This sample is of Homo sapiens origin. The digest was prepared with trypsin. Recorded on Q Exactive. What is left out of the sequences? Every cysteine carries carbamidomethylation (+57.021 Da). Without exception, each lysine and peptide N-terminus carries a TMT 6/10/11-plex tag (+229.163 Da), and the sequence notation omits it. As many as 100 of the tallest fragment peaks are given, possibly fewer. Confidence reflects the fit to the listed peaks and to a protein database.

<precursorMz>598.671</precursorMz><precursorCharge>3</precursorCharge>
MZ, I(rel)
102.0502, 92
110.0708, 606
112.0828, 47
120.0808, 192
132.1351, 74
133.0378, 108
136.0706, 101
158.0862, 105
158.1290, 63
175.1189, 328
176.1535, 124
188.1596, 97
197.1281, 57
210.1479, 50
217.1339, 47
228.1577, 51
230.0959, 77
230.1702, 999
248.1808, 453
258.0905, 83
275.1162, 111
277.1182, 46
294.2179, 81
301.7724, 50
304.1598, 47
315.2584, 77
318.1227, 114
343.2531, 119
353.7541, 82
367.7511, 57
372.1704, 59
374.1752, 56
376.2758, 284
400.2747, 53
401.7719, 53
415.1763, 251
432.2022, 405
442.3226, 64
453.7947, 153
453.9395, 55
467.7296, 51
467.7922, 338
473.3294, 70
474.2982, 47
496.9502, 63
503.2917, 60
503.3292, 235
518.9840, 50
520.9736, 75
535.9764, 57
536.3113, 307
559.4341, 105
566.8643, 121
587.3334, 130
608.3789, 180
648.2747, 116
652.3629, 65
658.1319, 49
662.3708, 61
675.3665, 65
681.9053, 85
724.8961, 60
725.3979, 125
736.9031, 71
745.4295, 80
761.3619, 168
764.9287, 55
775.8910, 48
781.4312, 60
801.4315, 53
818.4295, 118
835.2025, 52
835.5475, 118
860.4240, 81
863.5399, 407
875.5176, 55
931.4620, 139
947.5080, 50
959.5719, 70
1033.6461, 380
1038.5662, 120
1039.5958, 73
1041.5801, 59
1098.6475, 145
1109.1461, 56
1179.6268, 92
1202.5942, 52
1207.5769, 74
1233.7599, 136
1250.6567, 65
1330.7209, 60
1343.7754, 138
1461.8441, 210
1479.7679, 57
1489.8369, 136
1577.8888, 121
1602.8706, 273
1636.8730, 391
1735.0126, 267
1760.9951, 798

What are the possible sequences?
KFEAVLSEPCR
Confidence in the match: very strong

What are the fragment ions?
- 120.0808: Imm-F
- 175.1189: y1
- 230.1702: intact tag
- 294.2179: b1++
- 318.1227: y2-NH3
- 367.7511: b2++
- 415.1763: y3-NH3
- 432.2022: y3
- 467.7922: b4++
- 559.4341: a1
- 608.3789: b7-H2O++
- 648.2747: y5
- 681.9053: b8++
- 761.3619: y6
- 835.5475: a3
- 860.4240: y7
- 863.5399: b3
- 931.4620: y8
- 1033.6461: b5
- 1207.5769: y10
- 1233.7599: b7
- 1602.8706: b10-NH3

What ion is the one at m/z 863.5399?
m/z: 863.5399 | Ion: b3 | Description: the first 3 residues (KFE), charge 1+

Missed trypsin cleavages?
missed=1; after K1.

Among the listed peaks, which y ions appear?
y1, y3, y5, y6, y7, y8 and y10.